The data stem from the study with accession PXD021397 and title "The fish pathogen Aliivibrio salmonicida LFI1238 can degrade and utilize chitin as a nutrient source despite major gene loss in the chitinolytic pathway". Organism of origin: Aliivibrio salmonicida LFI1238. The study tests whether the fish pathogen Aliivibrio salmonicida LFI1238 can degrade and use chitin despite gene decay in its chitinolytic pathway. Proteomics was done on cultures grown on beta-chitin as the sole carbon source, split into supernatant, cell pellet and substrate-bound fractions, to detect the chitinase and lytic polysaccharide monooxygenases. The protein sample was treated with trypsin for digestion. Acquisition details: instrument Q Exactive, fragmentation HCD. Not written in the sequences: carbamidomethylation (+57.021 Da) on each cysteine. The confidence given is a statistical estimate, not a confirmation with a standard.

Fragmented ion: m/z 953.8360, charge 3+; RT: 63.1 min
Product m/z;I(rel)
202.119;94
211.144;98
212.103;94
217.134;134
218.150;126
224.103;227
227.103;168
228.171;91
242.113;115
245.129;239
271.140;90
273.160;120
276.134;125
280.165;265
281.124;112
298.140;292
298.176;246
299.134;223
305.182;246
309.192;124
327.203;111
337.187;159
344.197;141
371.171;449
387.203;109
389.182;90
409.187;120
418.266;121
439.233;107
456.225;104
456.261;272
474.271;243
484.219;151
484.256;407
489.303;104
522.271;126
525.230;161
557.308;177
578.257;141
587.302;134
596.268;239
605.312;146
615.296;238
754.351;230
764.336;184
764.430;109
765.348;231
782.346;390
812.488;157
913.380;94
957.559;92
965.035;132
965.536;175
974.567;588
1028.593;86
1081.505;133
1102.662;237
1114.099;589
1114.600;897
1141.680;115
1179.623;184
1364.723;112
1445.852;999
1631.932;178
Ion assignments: 212.10 (internal PGG); 218.15 (y2); 224.10 (internal GPS-H2O); 242.11 (internal GPS); 280.17 (internal PSI-H2O); 298.14 (internal PEA); 298.18 (internal PSI); 299.13 (internal PGGS); 305.18 (y3); 344.20 (internal PFV); 371.17 (b4-H2O); 389.18 (b4); 418.27 (y4); 484.22 (internal PEAW); 484.26 (b5-H2O); 489.30 (y5); 525.23 (internal PGGSPE); 557.31 (internal PIFQA); 615.30 (b6-H2O); 764.43 (y7); 965.04 (y17++); 965.54 (y17++ iso1); 974.57 (y9); 1102.66 (y10); 1114.10 (y21++); 1114.60 (y21++ iso1); 1179.62 (y22++); 1445.85 (y13); 1631.93 (y14)
Best match: FGPSIMPGGSPEAWPFVKPIFQAISAK
Confidence: 0.98
Runners-up: none
Share of listed intensity explained: 60% | Bonds covered: 13 of 26 | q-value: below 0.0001 | Order not shown by the fragments: F1-S4, P7-S10, P11-A13, P15-V17, P19-I20, F21-Q22, A26-K27